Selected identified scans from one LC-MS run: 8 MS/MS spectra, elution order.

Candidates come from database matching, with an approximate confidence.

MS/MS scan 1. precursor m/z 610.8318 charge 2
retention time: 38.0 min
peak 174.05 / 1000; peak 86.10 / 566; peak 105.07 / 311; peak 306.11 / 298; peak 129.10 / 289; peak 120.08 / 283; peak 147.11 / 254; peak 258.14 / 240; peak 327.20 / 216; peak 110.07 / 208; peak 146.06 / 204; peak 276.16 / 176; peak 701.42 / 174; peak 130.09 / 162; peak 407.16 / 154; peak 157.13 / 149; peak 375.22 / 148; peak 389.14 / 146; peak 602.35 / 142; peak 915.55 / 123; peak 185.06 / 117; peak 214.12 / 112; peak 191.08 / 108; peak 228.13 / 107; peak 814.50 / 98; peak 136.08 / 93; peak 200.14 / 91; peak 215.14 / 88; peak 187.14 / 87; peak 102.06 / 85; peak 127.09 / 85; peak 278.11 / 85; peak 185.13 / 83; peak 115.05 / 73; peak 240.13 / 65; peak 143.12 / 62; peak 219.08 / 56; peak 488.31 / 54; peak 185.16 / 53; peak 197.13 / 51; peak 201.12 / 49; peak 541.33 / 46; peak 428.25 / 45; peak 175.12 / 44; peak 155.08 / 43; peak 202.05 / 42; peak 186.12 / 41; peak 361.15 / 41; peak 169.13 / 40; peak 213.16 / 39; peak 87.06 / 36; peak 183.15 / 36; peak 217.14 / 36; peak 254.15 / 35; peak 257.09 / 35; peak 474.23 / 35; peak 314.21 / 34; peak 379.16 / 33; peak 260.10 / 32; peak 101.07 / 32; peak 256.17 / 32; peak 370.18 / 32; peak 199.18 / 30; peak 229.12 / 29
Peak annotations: y1 147.11; b2 185.13; b3 256.17; b4 327.20; y1-H2O 129.10; y1-NH3 130.09; a2 157.13; L/I immonium 86.10; N immonium 87.06; E immonium 102.06; Y immonium 136.08
Best hit: AIAAELNIDYK (prob. 90%)
Molecular formula: C55H89N13O18; Calculated monoisotopic mass: 1219.6449 Da

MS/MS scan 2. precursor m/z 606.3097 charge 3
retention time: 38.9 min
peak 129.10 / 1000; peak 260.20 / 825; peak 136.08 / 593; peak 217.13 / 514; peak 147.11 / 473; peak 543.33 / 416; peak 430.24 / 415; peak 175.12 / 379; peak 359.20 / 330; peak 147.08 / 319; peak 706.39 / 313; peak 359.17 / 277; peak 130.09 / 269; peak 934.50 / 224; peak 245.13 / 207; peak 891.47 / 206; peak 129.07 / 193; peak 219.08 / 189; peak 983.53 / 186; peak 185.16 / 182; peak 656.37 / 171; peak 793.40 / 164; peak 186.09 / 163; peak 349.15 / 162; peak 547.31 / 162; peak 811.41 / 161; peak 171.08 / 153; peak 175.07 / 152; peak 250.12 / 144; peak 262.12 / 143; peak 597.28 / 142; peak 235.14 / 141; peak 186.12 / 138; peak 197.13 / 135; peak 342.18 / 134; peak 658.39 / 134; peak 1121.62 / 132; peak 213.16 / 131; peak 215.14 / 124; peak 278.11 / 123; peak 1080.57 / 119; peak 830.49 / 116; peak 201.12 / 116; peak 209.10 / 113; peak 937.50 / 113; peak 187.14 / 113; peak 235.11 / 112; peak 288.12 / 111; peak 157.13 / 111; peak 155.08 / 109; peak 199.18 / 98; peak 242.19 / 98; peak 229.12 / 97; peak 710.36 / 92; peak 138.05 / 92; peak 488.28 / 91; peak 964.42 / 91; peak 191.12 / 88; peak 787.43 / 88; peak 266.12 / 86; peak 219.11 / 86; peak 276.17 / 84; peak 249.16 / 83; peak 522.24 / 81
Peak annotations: y1 147.11; y2 260.20; y5 547.31; y8 937.50; y10 1121.62; b2 175.07; y1-H2O 129.10; y1-NH3 130.09; y2-H2O 242.19; a2 147.08; internal TAD 288.12; internal NYA 349.15; internal PFN 359.17; internal PFNY 522.24; Y immonium 136.08
Best hit: SSPFNYALDFKTADIK (prob. 90%)
Molecular formula: C84H125N19O26; Calculated monoisotopic mass: 1815.9043 Da
Probable second peptide in the scan: AHGVTMLTLGQYLAPSR [z=3] - y1 175.12; b2 209.10; b3 266.12; y3 359.20; y4 430.24; y5 543.33; b6 597.28; y6 706.39; b7 710.36; b8 811.41; y8 891.47

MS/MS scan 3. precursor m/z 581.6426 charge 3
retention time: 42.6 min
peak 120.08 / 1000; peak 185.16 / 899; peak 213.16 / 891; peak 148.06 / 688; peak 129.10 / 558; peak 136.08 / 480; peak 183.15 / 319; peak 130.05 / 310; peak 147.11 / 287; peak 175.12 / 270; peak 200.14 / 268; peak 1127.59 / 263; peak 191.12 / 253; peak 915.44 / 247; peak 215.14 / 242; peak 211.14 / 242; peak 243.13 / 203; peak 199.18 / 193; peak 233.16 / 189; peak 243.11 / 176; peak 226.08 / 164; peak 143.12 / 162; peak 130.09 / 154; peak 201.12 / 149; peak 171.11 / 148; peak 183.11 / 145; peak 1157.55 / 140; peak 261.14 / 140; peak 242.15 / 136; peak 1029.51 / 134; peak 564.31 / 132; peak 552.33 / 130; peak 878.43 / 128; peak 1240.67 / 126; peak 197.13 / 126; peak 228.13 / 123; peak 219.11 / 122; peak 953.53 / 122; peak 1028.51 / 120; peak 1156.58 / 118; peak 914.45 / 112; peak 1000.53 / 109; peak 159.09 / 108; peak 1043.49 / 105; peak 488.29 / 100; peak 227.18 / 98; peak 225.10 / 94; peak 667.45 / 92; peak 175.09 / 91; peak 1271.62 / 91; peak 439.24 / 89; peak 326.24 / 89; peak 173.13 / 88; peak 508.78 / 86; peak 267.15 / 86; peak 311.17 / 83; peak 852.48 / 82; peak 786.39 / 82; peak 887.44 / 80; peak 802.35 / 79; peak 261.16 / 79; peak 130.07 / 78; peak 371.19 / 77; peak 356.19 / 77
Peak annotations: y1 148.06; y2 261.14; b2 213.16; b3 326.24; b9 1127.59; b10 1240.67; y1-H2O 130.05; y2-H2O 243.13; b7-H2O 852.48; a2 185.16; internal IQN 356.19; internal IEQ 371.19
Best hit: VLIEQMREQIQNIE (prob. 99%)
Molecular formula: C74H127N21O25S; Calculated monoisotopic mass: 1741.9033 Da

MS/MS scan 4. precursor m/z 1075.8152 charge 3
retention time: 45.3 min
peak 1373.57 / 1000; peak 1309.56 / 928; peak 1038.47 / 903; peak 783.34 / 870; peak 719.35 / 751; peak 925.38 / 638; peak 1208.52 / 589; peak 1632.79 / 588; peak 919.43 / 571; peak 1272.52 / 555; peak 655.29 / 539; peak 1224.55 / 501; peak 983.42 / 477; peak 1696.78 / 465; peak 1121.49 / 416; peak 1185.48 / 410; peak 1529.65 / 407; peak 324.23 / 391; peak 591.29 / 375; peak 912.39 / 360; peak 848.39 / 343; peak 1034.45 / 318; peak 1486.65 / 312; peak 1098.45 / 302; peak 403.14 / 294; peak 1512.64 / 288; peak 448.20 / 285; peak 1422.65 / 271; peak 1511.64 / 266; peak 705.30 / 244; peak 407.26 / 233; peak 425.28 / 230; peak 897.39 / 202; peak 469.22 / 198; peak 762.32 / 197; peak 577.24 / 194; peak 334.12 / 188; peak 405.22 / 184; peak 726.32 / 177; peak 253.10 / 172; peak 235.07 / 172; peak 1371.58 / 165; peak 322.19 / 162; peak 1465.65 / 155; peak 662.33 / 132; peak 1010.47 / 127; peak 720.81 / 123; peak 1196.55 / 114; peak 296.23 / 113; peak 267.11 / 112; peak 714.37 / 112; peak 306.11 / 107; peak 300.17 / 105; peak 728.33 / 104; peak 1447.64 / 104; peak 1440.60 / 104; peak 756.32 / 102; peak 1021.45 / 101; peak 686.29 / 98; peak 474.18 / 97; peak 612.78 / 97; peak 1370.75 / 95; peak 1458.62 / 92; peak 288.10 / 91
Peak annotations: y2 322.19; y3 469.22; y5 655.29; y6 726.32; y7 783.34; y8 912.39; y9 983.42; y10 1098.45; y11 1185.48; y12 1272.52; y13 1373.57; y14 1486.65; y16 1696.78; b3 448.20; b4 577.24; b5 705.30; b6 762.32; b7 925.38; b8 1038.47; b9 1224.55; b9^2 612.78; b10 1371.58; b10^2 686.29; b11 1458.62; b12 1529.65; y3-CH4SO 405.22; y5-CH4SO 591.29; y6-CH4SO 662.33; y7-CH4SO 719.35; y8-CH4SO 848.39; y9-CH4SO 919.43; y10-CH4SO 1034.45; y11-CH4SO 1121.49; y12-CH4SO 1208.52; y13-CH4SO 1309.56; y14-CH4SO 1422.65; y16-CH4SO 1632.79; b8-NH3 1021.45; b11-H2O 1440.60; b11-H2O^2 720.81; b12-CH4SO 1465.65; b12-H2O 1511.64; b12-H2O^2 756.32; a7 897.39; a8 1010.47; a9 1196.55; internal M(ox)S 235.07; internal HE 267.11; internal M(ox)SA-H2O 288.10; internal LW 300.17; internal M(ox)SA 306.11; internal PLI 324.23; internal WM(ox) 334.12; internal SDAE 403.14; internal PLIT 425.28; b12-H2O 13C 1512.64
Best hit: FYHEQGYLWM(ox)SAPLITSSDAEGAGEM(ox)FR (prob. 99%)
Molecular formula: C144H205N35O46S2; Calculated monoisotopic mass: 3224.4219 Da

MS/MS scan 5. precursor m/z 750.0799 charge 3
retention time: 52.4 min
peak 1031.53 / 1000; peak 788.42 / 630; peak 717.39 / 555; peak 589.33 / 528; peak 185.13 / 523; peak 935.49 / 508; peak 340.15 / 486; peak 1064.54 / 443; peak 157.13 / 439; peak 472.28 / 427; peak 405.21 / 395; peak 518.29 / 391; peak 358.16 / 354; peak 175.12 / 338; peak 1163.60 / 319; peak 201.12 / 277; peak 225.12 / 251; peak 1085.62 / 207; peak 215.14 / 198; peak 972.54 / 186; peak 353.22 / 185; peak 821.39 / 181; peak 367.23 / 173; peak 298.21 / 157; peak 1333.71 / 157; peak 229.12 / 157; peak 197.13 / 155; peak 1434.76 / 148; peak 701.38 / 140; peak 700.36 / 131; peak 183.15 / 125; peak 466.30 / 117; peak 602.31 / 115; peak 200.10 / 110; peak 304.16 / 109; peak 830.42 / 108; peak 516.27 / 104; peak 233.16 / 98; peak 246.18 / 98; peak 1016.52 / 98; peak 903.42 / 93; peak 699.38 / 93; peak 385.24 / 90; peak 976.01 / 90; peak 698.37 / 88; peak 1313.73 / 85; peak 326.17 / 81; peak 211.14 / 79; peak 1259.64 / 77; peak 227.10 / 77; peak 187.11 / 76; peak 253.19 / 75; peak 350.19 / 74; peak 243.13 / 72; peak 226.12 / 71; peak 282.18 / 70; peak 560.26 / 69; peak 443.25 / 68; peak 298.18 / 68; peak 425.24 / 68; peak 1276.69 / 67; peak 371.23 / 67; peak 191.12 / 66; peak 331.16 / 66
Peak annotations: y1 175.12; y2 304.16; y3 405.21; y4 518.29; y5 589.33; y6 717.39; y7 788.42; y8 935.49; y9 1064.54; y10 1163.60; y11 1276.69; y12 1333.71; y13 1434.76; y18^2 976.01; b2 185.13; b3 298.21; b4 385.24; b10 972.54; b11 1085.62; b13 1313.73; y6-H2O 699.38; y6-NH3 700.36; y6-H2O^2 350.19; b4-H2O 367.23; b5-H2O 466.30; a2 157.13; internal SV 187.11; internal LT-H2O 197.13; internal AQ 200.10; internal IS 201.12; internal LT 215.14; internal VE 229.12; internal SDK 331.16; internal TGIV 371.23
Best hit: ALISVSDKTGIVEFAQALTER (prob. 99%)
Molecular formula: C99H166N26O33; Calculated monoisotopic mass: 2247.2111 Da

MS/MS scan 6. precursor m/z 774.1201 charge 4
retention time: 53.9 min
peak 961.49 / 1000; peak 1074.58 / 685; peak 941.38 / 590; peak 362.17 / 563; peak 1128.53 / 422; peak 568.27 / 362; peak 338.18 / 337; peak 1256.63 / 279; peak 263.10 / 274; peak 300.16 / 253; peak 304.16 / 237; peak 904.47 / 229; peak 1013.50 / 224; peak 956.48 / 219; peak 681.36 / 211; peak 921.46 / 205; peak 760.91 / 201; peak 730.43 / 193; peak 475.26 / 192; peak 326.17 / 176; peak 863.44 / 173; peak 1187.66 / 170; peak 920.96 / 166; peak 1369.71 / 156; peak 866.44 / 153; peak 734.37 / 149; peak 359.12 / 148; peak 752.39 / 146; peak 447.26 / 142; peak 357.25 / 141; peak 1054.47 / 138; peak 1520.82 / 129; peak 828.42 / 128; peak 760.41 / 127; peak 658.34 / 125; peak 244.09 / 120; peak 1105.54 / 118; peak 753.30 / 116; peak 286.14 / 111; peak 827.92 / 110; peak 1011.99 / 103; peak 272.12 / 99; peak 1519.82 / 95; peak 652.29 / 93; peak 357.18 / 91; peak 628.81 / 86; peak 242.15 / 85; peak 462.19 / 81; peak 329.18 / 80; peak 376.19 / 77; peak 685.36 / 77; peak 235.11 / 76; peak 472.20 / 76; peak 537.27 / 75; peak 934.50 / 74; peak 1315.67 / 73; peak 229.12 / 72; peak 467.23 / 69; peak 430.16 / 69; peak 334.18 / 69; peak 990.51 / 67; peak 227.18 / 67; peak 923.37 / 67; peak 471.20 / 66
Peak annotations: y2 338.18; y3 467.23; y4 568.27; y5 681.36; y6 752.39; y7 866.44; y8 1013.50; y9 1128.53; y10 1256.63; y10^2 628.81; y11 1369.71; y11^2 685.36; y14^2 827.92; y15^2 863.44; y16^2 920.96; y17^2 956.48; b5 537.27; b6 652.29; b9 941.38; b9^2 471.20; b10 1054.47; y18-NH3^2 1011.99; b4-NH3 357.18; b9-H2O 923.37; b9-H2O^2 462.19; internal DAG 244.09; internal GDI 286.14; internal DAGD 359.12; y14^2 13C 828.42; y16^2 13C 921.46
Best hit: STGKYDSSDLQADAGDILKDFNAITEYR (prob. 99%)
Molecular formula: C133H205N35O50; Calculated monoisotopic mass: 3092.4575 Da
Probable second peptide in the scan: VMPLDMEPTMLLR [z=2] - y6 730.43; y8 990.51; y9 1105.54; y11 1315.67

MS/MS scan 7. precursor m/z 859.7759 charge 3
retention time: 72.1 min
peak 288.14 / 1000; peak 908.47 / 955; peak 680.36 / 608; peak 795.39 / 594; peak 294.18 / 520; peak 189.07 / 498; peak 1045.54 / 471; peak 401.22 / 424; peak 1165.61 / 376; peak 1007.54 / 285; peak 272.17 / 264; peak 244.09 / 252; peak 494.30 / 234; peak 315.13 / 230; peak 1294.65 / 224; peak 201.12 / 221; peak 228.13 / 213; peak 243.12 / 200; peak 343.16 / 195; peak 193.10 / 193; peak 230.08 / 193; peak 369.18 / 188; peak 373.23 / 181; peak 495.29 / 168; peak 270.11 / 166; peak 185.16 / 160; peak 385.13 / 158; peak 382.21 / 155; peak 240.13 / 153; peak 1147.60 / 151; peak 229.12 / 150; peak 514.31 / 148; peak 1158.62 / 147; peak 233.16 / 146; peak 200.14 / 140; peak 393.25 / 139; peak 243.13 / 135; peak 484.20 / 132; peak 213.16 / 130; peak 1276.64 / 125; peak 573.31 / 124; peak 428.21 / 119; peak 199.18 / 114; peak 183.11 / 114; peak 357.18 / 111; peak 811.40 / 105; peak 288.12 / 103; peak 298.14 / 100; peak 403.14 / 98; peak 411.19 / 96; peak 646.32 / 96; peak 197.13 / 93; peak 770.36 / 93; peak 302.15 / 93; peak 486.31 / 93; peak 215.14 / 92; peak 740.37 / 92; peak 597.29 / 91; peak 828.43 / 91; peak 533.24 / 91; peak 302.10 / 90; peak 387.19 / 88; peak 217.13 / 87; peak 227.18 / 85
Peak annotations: y2 294.18; y3 393.25; y3^2 197.13; y4 494.30; y6 680.36; y7 795.39; y8 908.47; y9 1007.54; y11 1165.61; y12 1294.65; b2 189.07; b3 288.14; b4 401.22; b5 514.31; b8 828.43; y11-H2O 1147.60; y12-H2O 1276.64; b7-NH3 740.37; b8-NH3 811.40; a4 373.23; a5 486.31; internal TV-H2O 183.11; internal VI-CO 185.16; internal IL-CO 199.18; internal LN-CO 200.14; internal TV 201.12; internal VI 213.16; internal LE-CO 215.14; internal IL 227.18; internal LN 228.13; internal LD 229.12; internal DN 230.08; internal LE 243.13; internal NE 244.09; internal EGT-H2O 270.11; internal EGT 288.12; internal DGE 302.10; internal NEA 315.13; internal LDN 343.16; internal LNE 357.18; internal EGTV 387.19; internal DGET 403.14; internal LNEA 428.21
Best hit: GMVILNEALDNLEGTVLDGETVFK (prob. 99%)
Molecular formula: C113H185N27O39S; Calculated monoisotopic mass: 2576.3044 Da

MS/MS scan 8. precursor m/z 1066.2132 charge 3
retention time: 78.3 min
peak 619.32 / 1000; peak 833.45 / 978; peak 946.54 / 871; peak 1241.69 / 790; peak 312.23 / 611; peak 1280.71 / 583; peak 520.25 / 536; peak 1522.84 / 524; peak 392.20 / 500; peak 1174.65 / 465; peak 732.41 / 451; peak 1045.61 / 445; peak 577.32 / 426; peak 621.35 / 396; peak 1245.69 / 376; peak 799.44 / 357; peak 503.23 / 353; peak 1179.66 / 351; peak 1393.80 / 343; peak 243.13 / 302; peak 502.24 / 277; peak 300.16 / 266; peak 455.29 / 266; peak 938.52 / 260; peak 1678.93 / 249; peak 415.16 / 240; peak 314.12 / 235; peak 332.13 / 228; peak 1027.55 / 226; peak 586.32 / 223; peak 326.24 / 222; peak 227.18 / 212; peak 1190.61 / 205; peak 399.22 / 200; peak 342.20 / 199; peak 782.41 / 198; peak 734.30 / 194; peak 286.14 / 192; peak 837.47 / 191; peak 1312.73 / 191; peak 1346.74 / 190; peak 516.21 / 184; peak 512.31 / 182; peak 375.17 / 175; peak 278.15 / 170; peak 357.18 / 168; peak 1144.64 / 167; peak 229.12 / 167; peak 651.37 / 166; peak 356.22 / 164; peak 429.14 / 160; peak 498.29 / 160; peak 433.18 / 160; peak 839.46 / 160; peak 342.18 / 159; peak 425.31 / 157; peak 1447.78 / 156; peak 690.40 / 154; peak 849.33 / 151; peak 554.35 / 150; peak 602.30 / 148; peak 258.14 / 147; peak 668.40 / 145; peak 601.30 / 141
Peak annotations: y2 278.15; y3 392.20; y4 520.25; y5 619.32; y6 732.41; y7 833.45; y8 946.54; y9 1045.61; y10 1174.65; y11 1245.69; y12 1346.74; y13 1447.78; b3 312.23; b4 425.31; b5 554.35; b6 668.40; b7 799.44; b9 1027.55; b10 1190.61; y3-NH3 375.17; y4-H2O 502.24; y4-NH3 503.23; y5-NH3 602.30; b6-NH3 651.37; b7-NH3 782.41; internal LL 227.18; internal LD 229.12; internal LE 243.13; internal AEV 300.16; internal PSM(ox)-H2O 314.12; internal VLL 326.24; internal PSM(ox) 332.13; internal VQN 342.18; internal EVI 342.20; internal LLE 356.22; internal LEN 357.18; internal PSM(ox)T 433.18; internal VLLE 455.29
Best hit: VVLLENMLDYIDPSM(ox)TTAEVITIVQNMK (prob. 99%)
Molecular formula: C140H234N32O46S3; Calculated monoisotopic mass: 3195.6117 Da

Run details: The sample originates from Aliivibrio salmonicida LFI1238. Conditions of this sample: strain: LFI1238; medium: minimal medium with 1% beta-chitin as sole carbon source; time: mid-exponential phase. The digestion used trypsin. Acquisition: HCD on Q Exactive.